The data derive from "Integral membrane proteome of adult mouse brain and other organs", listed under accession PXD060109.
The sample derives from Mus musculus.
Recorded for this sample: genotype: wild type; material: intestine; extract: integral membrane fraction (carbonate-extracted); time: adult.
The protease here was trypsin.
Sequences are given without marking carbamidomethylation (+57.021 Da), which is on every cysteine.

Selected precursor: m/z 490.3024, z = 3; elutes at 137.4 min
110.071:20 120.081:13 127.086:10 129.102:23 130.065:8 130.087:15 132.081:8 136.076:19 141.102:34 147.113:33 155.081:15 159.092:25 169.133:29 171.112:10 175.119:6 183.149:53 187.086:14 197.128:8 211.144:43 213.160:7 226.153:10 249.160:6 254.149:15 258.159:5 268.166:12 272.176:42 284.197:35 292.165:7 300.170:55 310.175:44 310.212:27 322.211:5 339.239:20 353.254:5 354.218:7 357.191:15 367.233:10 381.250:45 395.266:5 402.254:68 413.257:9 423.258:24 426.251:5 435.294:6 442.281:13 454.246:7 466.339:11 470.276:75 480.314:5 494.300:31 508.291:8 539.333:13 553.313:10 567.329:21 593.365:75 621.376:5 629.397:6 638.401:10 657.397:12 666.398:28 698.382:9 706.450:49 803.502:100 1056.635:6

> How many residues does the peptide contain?
Residue count: 13.

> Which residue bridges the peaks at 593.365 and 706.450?
With a residue mass of 113.084, leucine or isoleucine (L/I) matches the gap of 113.085.

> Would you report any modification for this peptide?
The answer is no.

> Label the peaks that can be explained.
147.113 → y1
310.175 → y2
423.258 → y3
494.300 → y4
593.365 → y5
706.450 → y6
803.502 → y7
402.254 → y7^2
1056.635 → y10
300.170 → b2
413.257 → b3
470.276 → b4
567.329 → b5
666.398 → b6
129.102 → y1-H2O
130.087 → y1-NH3
292.165 → y2-H2O
272.176 → a2
442.281 → a4
539.333 → a5
638.401 → a6
127.086 → internal GP-CO
155.081 → internal GP
169.133 → internal PV-CO
171.112 → internal IG
183.149 → internal PL-CO
197.128 → internal PV
211.144 → internal PL
213.160 → internal LV
254.149 → internal GPV
268.166 → internal IGP
284.197 → internal LVA
310.212 → internal VPL
357.191 → internal WIG
367.233 → internal IGPV
381.250 → internal PLVA
454.246 → internal WIGP
657.397 → internal PLVALY
136.076 → immonium Y
159.092 → immonium W

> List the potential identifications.
LWIGPVPLVALYK - firm, 99%

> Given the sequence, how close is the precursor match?
Calculated m/z: 490.3024; error: 0.0 ppm.

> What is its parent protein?
Cytochrome P450 4V2 (Cyp4v2, Q9DBW0), residues 92 to 104 (not unique: other genes encoding it, 1).

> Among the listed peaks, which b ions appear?
b2, b3, b4, b5 and b6.